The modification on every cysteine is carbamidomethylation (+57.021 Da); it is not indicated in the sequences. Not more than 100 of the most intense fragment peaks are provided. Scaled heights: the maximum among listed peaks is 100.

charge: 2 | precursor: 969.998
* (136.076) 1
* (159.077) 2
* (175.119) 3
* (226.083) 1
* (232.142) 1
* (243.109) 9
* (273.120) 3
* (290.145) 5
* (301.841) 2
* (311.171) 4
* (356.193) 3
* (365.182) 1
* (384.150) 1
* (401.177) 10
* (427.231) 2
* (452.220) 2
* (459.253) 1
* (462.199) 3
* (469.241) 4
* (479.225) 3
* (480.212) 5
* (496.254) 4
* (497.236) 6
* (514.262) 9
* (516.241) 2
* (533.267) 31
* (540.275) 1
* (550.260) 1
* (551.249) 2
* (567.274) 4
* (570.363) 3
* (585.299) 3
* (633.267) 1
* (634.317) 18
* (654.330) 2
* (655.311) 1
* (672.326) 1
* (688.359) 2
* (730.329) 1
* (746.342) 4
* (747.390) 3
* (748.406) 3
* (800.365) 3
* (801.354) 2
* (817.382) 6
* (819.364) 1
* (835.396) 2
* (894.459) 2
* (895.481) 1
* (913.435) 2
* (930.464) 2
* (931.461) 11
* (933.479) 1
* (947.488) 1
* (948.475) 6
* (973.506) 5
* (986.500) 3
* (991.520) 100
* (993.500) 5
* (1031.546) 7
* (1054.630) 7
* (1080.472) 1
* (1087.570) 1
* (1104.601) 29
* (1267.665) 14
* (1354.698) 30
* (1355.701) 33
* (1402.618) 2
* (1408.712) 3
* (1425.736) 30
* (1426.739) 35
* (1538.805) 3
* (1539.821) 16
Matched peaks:
175.12	y1 +R
533.27	y5
634.32	y6 +T
747.39	y7 +L
894.46	y8 +F
991.52	y9 +P
1104.60	y10 +L
1267.67	y11 +Y
1354.70	y12 +S
1425.74	y13 +A
1538.81	y14 +L
159.08	b2 +SA
273.12	b3 +N
401.18	b4 +Q
514.26	b5 +L
585.30	b6 +A
672.33	b7 +S
835.40	b8 +Y
948.48	b9 +L
516.24	y5-NH3
973.51	y9-H2O
1087.57	y10-NH3
1408.71	y13-NH3
384.15	b4-NH3
496.25	b5-H2O
497.24	b5-NH3
654.33	b7-H2O
655.31	b7-NH3
817.38	b8-H2O
930.46	b9-H2O
931.46	b9-NH3
243.11	NQ internal
356.19	NQL internal
427.23	ANQL internal
136.08	imm. Y
1355.70	y12 M+1
1426.74	y13 M+1
Best candidate: SANQLASYLPFLTPSSSR, probability 0.99
PTMs: none; Elemental formula: C86H135N23O28; Explained intensity: 80%; Protein match: Glycoside hydrolase family 125 protein (SMACR_07631, A0A8S8ZT88); Position in protein: 138-155; Protein's organism: Sordaria macrospora; Precursor neutral mass: 1937.981 Da; Stretches of unproven order: S1-A2, P14-S17

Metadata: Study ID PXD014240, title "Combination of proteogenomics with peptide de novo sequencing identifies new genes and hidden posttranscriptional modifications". The origin of the sample is Sordaria macrospora. Sample details: strain: R19027 (wild type); genotype: wild type; genome: PRJNA391581; material: mycelium; time: 7 days; medium: BMM liquid medium; method: trypsin digestion, pH 8. Proteolysis was carried out with trypsin.